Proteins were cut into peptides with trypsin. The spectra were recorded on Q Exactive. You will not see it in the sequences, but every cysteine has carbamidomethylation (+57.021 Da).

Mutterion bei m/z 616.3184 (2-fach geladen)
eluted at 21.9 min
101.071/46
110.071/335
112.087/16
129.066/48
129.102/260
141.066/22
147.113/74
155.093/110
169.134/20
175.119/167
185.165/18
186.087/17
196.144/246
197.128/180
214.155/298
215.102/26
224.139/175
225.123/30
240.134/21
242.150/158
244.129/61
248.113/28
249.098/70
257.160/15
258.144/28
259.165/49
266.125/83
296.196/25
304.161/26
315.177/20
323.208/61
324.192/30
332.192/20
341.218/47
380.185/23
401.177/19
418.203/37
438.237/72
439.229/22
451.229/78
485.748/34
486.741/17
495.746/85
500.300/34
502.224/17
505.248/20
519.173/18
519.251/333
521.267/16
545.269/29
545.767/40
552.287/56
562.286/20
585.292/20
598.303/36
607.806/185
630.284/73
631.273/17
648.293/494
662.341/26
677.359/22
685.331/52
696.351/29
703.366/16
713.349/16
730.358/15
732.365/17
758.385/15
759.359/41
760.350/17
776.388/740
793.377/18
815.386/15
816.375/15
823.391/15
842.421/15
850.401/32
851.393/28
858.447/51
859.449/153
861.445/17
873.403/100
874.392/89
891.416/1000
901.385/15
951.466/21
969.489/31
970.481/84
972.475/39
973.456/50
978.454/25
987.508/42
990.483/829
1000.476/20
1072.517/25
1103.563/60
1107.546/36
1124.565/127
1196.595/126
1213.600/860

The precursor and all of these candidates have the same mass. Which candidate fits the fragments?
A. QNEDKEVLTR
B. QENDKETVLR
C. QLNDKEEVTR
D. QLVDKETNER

Which one? D, QLVDKETNER. Matched b and y ions stand at 3 for A, 3 for B, 6 for C and 13 for D.

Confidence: 99%
Peak labels:
- a_1+, 101.071
- Imm-R-NH3, 112.087
- y_1+, 175.119
- a_2+, 214.155
- int(VD), 215.102
- b_2-H2O+, 224.139
- b_2-NH3+, 225.123
- int(KE-H2O), 240.134
- b_2+, 242.150
- int(DK), 244.129
- int(KE), 258.144
- y_2+, 304.161
- b_3-H2O+, 323.208
- b_3-NH3+, 324.192
- b_3+, 341.218
- y_6-NH3++, 380.185
- y_3-NH3+, 401.177
- y_3+, 418.203
- b_4-H2O+, 438.237
- y_8-H2O++, 486.741
- y_8++, 495.746
- y_4-NH3+, 502.224
- y_4+, 519.251
- y_9++, 552.287
- precursor-NH3++, 607.806
- y_5-H2O+, 630.284
- y_5-NH3+, 631.273
- y_5+, 648.293
- b_6-NH3+, 696.351
- y_6-H2O+, 758.385
- y_6-NH3+, 759.359
- y_6+, 776.388
- y_7-H2O+, 873.403
- y_7-NH3+, 874.392
- y_7+, 891.416
- y_8-H2O+, 972.475
- y_8-NH3+, 973.456
- y_8+, 990.483
- y_9+, 1103.563